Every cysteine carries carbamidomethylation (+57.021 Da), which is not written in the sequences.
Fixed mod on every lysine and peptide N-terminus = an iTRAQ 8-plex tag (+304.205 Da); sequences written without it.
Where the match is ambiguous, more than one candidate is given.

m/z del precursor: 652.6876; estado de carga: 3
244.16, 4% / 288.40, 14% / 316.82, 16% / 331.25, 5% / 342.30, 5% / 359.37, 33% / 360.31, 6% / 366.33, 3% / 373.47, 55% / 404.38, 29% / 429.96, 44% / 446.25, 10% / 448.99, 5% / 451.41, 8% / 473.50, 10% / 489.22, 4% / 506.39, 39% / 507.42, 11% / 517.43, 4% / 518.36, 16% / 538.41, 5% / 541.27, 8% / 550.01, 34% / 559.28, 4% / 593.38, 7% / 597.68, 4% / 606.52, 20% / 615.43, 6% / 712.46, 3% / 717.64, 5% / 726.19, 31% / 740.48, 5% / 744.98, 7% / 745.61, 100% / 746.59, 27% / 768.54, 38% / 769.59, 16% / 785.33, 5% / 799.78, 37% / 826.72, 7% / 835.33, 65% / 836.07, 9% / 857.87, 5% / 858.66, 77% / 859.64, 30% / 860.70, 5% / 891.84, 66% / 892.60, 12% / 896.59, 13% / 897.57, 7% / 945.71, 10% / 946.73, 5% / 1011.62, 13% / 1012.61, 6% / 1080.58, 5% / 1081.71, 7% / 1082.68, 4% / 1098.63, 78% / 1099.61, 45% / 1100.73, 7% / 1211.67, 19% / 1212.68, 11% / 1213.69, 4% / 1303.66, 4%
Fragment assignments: 288.40 (y2 +LR), 359.37 (y3 +A), 506.39 (y4 +F), 768.54 (y6 +DF), 896.59 (y7 +Q), 448.99 (y7(2+)), 1011.62 (y8 +D), 1098.63 (y9 +S), 550.01 (y9(2+)), 1211.67 (y10 +I), 606.52 (y10(2+)), 404.38 (b1 +V), 518.36 (b2 +N), 316.82 (b3(2+) +N), 745.61 (b4 +L), 373.47 (b4(2+)), 858.66 (b5 +I), 429.96 (b5(2+)), 945.71 (b6 +S), 473.50 (b6(2+)), 1303.66 (b9 +DQD), 726.19 (b10(2+) +F), 799.78 (b11(2+) +F), 835.33 (b12(2+) +A), 891.84 (b13(2+) +L), 342.30 (y3-17), 1080.58 (y9-18), 615.43 (b3-17), 360.31 (y3+i), 507.42 (y4+i), 746.59 (b4+i), 769.59 (y6+i), 859.64 (b5+i), 897.57 (y7+i), 946.73 (b6+i), 1012.61 (y8+i), 1099.61 (y9+i), 1212.68 (y10+i)
Best hit: VNNLISDQDFFALR
P(correct): 0.99
Alternatives: n/a
Mods: only the fixed ones | Precursor error: -0.5 ppm | Bond coverage: 13 of 13 | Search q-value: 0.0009 | Measured neutral mass: 1955.041 Da | Order taken from the database: none

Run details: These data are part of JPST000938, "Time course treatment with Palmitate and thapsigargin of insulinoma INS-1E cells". The sample comes from Rattus rattus. Conditions of this sample: material: INS-1E insulinoma cells; strain: INS-1E. The proteins had been digested by trypsin. Acquisition: CID on LTQ Orbitrap Velos. Fragment m/z values are accurate only to about 0.5.